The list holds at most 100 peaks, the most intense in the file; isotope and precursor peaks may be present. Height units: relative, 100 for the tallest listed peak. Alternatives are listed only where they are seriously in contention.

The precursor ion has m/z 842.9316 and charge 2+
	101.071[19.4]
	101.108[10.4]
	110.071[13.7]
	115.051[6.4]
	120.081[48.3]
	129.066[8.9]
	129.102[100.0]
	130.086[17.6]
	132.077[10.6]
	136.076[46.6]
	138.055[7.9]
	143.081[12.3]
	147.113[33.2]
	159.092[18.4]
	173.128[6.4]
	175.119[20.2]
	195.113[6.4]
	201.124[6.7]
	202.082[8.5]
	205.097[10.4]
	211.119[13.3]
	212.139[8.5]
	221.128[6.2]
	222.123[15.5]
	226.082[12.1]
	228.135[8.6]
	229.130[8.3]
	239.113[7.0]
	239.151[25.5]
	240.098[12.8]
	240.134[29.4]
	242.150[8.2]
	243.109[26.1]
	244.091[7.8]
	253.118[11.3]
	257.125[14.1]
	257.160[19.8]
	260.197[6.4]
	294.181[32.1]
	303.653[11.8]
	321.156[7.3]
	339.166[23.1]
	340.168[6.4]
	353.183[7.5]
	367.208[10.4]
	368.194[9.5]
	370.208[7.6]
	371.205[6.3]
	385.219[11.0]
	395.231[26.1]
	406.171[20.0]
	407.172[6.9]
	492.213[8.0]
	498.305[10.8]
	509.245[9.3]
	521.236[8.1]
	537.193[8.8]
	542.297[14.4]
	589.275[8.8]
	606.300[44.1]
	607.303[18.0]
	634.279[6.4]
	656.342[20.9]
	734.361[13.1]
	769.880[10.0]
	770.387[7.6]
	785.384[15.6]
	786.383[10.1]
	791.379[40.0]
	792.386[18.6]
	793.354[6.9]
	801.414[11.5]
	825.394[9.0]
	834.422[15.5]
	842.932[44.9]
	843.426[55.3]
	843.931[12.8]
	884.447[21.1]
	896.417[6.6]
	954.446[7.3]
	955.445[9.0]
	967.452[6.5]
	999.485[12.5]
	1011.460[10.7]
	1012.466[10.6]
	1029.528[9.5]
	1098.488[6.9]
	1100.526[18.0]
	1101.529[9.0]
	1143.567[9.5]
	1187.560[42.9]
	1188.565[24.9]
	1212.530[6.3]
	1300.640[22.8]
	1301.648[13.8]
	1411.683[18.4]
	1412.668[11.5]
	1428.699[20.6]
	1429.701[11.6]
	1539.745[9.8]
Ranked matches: {"KQQLSTDVENFTFK": "99%"}
PTMs: none; Monoisotopic mass: 1683.8468 Da; Mass error: +1.1 ppm; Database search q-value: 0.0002; Protein: RE22315p (anon-21Ca, Q8SXU0); Order not fixed by the main ion series: K1-Q2
Peak labels:
129.102 → y1-H2O
843.426 → precursor++ iso1
120.081 → immonium F
842.932 → precursor++
1187.560 → y10
147.113 → y1
294.181 → y2
240.134 → b2-NH3
395.231 → y3
239.151 → b2-H2O
1188.565 → y10 iso1
1300.640 → y11
884.447 → y7
656.342 → y5
1428.699 → y12
257.160 → b2
101.071 → immonium Q
1411.683 → y12-NH3
1100.526 → y9
130.086 → y1-NH3
785.384 → y6
834.422 → precursor-NH3++
542.297 → y4
1301.648 → y11 iso1
843.931 → precursor++ iso2
999.485 → y8
1429.701 → y12 iso1
801.414 → b7
385.219 → b3
498.305 → b4
367.208 → b3-H2O
101.108 → a1
786.383 → y6 iso1
769.880 → b13++
1539.745 → y13-NH3
1143.567 → b10
368.194 → b3-NH3
1029.528 → b9
1101.529 → y9 iso1
492.213 → int ENFT
370.208 → int QQL
770.387 → b13++ iso1

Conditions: Sample from Drosophila melanogaster. The proteins were cleaved with trypsin. Instrument: Q Exactive, HCD.